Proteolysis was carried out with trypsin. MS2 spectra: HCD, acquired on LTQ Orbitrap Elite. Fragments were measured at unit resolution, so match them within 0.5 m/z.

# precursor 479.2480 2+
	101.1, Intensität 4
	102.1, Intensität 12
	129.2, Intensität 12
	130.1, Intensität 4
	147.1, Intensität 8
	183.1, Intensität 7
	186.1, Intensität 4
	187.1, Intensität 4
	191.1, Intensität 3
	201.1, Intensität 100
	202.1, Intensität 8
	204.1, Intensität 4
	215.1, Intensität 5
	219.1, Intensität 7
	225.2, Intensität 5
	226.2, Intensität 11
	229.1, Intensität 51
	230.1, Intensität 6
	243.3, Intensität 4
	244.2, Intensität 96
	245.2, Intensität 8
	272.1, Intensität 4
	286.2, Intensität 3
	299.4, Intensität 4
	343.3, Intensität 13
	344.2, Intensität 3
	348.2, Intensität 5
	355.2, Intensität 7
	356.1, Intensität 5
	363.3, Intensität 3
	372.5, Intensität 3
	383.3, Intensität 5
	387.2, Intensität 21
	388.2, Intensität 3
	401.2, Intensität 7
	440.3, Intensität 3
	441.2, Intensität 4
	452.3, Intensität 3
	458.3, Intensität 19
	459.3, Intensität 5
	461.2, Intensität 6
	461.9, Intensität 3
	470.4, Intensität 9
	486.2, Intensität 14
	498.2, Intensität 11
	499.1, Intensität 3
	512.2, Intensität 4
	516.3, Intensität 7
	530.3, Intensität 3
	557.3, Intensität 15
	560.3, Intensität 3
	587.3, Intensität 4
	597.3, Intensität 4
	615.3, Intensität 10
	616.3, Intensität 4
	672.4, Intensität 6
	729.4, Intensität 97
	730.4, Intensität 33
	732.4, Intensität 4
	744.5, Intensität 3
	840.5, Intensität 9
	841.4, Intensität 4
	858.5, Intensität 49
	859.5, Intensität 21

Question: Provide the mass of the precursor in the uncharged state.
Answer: Using (m/z − 1.00728) × 2, the mass is 956.481 Da.

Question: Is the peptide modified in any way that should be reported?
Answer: The answer is no.

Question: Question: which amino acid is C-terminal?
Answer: Lysine, written K.

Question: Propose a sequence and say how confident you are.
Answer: EVPDEGAIK
ID confidence: fairly high, 90%
Alternative assignments: VEPDEGAIK - very low, 5%
The peaks leave doubt about the order of one residue pair.

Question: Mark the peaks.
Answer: 147.1 = y1, 729.4 = y7, 229.1 = b2, 441.2 = b4, 129.2 = y1-H2O, 243.3 = y2-NH3, 615.3 = y6-NH3, 102.1 = a1, 201.1 = a2, 470.4 = precursor-H2O²⁺, 616.3 = y6-NH3 M+1, 730.4 = y7 M+1